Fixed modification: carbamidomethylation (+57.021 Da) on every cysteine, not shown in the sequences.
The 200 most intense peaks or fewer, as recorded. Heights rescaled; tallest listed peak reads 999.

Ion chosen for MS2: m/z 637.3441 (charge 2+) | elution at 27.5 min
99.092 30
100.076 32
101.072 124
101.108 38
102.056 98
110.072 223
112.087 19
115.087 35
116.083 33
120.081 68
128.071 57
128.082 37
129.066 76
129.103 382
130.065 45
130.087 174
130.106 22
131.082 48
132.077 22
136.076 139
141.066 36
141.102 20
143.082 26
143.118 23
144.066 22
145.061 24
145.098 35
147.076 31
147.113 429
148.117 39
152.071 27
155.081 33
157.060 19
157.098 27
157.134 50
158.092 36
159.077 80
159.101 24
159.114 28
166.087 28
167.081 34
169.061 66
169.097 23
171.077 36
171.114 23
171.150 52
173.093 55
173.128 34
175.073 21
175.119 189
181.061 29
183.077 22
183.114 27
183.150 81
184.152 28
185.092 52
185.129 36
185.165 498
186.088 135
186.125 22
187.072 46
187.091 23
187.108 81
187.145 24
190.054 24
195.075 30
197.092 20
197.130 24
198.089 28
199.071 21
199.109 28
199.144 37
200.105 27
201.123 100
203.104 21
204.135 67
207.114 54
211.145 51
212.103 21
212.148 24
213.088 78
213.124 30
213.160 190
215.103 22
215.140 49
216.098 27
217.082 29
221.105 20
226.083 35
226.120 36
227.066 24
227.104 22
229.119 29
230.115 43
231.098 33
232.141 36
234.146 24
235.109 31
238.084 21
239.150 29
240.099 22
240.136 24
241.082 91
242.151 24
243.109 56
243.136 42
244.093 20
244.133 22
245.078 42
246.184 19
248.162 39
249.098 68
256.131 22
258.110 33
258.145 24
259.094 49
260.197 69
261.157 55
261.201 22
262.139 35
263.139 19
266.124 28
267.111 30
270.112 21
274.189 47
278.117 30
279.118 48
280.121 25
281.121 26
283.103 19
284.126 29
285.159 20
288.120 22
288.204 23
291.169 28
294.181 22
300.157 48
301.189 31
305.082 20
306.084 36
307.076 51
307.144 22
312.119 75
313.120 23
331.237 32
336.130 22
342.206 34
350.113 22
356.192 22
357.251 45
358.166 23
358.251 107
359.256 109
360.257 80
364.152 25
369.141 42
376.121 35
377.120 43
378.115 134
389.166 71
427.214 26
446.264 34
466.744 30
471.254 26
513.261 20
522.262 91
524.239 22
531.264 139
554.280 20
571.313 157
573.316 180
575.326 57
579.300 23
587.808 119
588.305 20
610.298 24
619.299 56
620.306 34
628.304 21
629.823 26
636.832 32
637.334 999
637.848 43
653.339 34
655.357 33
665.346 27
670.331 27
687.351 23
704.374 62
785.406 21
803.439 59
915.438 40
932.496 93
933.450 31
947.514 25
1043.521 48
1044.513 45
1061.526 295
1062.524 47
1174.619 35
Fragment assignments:
mz,ion
147.113,y1 +K
204.135,y2 +G
291.169,y3 +S
575.326,y5 +RQ
704.374,y6 +E
803.439,y7 +V
932.496,y8 +E
466.744,y8++
1061.526,y9 +E
531.264,y9++
1174.619,y10 +I
587.808,y10++
213.160,b2 +VI
342.206,b3 +E
471.254,b4 +E
129.103,y1-H2O
130.087,y1-NH3
186.125,y2-H2O
187.108,y2-NH3
687.351,y6-NH3
1043.521,y9-H2O
522.262,y9-H2O++
579.300,y10-NH3++
185.165,a2
101.072,imm Q
101.108,imm K
102.056,imm E
112.087,imm R-NH3
130.106,y1-H2O iso1
148.117,y1 iso1
588.305,y10++ iso1
1062.524,y9 iso1
Possible identities:
1. VIEEVERQSGK, probability 99%
Molecular formula: C53H92N16O20 | Calculated monoisotopic mass: 1272.6674 Da | Error: +4.9 ppm | Share of listed intensity explained: 30% | Precursor neutral mass: 1272.674 Da | Residues the ladder does not order: R7-Q8

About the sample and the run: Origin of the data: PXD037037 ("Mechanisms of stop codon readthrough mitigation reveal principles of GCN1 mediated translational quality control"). The study's record names Caenorhabditis elegans and Homo sapiens. Enzyme used for proteolysis: trypsin. Setup: Q Exactive HF, HCD.